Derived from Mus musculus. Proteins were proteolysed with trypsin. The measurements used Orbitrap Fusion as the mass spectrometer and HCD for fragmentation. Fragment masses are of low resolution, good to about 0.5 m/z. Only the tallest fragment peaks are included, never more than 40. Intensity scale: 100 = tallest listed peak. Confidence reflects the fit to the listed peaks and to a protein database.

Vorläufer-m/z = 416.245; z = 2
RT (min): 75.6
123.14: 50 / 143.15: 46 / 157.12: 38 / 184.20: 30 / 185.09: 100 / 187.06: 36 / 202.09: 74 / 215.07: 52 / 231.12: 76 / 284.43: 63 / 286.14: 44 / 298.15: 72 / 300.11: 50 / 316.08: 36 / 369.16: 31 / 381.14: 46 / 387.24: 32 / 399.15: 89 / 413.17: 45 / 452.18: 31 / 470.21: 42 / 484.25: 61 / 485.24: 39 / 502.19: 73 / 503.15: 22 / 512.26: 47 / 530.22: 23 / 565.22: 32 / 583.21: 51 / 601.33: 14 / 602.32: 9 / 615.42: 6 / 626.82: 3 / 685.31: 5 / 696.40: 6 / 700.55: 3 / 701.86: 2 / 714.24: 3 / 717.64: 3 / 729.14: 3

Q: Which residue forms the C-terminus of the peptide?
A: V, valine.

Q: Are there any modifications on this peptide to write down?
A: No.

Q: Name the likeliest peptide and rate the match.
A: VDTTIALV (98%)

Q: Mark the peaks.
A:
- 231.12: y2
- 298.15: b3-H2O
- 215.07: b2
- 316.08: b3
- 187.06: a2
- 530.22: b5
- 601.33: b6
- 696.40: b7-H2O

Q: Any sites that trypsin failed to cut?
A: None.

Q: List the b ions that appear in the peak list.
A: b2, b3, b5 and b6.